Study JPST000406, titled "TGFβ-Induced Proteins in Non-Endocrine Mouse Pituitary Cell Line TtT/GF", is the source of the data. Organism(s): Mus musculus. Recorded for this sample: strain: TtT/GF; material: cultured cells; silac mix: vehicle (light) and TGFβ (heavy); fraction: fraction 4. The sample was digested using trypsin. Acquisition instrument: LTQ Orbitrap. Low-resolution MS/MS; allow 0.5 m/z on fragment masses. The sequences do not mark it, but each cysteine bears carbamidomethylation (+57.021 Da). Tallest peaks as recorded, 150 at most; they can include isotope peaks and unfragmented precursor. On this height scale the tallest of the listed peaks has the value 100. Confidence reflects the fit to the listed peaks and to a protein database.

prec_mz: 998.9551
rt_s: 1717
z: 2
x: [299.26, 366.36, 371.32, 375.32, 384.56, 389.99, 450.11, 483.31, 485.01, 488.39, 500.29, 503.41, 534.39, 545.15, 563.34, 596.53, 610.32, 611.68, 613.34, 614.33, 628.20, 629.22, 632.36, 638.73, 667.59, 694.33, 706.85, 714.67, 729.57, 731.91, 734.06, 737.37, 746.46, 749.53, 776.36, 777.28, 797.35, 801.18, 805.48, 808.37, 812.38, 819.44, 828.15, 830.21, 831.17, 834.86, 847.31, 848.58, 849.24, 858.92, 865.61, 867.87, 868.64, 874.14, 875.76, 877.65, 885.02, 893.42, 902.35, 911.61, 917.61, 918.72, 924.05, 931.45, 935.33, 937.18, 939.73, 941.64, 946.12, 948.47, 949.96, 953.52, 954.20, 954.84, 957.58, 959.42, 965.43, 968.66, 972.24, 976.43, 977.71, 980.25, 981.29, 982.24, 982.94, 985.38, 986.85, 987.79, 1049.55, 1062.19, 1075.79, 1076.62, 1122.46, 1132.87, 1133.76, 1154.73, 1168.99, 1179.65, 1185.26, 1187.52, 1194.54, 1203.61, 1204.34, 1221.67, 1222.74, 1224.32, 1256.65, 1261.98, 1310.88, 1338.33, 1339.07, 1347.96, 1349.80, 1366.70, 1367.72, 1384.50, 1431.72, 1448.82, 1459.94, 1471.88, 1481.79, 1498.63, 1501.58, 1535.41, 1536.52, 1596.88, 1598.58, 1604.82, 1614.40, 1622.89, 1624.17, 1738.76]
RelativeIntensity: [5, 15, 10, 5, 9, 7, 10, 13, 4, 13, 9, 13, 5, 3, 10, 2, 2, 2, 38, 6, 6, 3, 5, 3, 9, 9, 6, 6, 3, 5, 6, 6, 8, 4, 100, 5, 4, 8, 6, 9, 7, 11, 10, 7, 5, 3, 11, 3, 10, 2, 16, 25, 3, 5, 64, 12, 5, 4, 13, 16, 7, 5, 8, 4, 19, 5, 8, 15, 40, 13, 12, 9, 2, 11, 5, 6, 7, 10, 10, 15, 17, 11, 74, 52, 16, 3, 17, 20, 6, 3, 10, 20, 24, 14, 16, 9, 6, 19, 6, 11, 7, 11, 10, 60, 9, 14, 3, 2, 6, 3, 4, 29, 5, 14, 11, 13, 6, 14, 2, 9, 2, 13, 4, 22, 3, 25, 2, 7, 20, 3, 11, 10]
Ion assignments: y3-H2O = 366.36; b3 = 375.32; y5 = 613.34; y5 iso1 = 614.33; b6-H2O = 632.36; b7 = 737.37; y6 = 776.36; y6 iso1 = 777.28; b8-NH3 = 848.58; b8 = 865.61; y7 or y15 2+ = 875.76; b9-H2O = 976.43; b10 = 1122.46; b11-H2O = 1203.61; b11 = 1221.67; b11 iso1 = 1222.74; b12-H2O = 1366.70; y12-NH3 = 1431.72; y12 = 1448.82; b13-NH3 = 1481.79; b13 = 1498.63; b14-NH3 = 1596.88; y14-H2O = 1604.82; y14 = 1622.89
Candidates, best first:
#1 VFQSSTSQEQVYNDCAK[+6.0201] - 99%
Intensity explained: 30% | Bond coverage: 8 of 16 | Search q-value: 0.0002 | Organism: Mus musculus | Precursor neutral mass: 1995.896 Da | Residues whose order the peaks leave open: V1-Q3, T6-S7, E9-Q10, D14-K17